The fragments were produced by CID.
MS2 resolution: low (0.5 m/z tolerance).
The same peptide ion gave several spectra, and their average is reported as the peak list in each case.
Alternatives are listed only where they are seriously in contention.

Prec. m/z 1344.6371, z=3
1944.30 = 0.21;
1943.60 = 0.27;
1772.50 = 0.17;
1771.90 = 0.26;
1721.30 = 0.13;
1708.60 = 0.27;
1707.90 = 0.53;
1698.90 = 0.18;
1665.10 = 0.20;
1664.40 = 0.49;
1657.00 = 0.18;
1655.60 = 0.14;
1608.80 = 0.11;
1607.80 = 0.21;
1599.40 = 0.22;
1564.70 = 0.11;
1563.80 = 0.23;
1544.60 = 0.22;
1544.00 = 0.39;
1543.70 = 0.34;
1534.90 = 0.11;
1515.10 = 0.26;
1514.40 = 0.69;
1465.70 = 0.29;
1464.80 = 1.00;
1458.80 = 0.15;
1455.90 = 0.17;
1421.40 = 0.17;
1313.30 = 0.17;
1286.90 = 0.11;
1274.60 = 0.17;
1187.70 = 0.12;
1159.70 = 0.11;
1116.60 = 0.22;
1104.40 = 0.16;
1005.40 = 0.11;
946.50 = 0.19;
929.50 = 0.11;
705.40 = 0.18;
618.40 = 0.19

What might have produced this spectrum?
1) GVLGYTEDAVVSTDFC(+57.02)GDNHSSIFDASAGIQLSPQFVK - 0.99

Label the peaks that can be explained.
618.40 y5, 705.40 y6, 929.50 y8-NH3, 946.50 y8, 1005.40 b10, 1116.60 y10, 1159.70 y22^2+, 1187.70 y11, 1274.60 y12 or b13-H2O, 1313.30 y24^2+, 1421.40 y26^2+, 1458.80 b28^2+, 1464.80 y27^2+, 1514.40 y28^2+, 1534.90 b30-H2O^2+, 1544.00 b30^2+, 1563.80 y29^2+, 1599.40 y30^2+, 1607.80 y15, 1608.80 y15 isotope, 1657.00 y31^2+, 1664.40 b32^2+, 1698.90 b33-H2O^2+, 1707.90 b33^2+, 1721.30 y32^2+, 1771.90 y33^2+ or b17, 1943.60 b37^2+

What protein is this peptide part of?
Glyceraldehyde-3-phosphate dehydrogenase 1 (tdh1, P78958), residues 272 to 309.

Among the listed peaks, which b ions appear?
b10, b28, b30, b32, b33 and b37.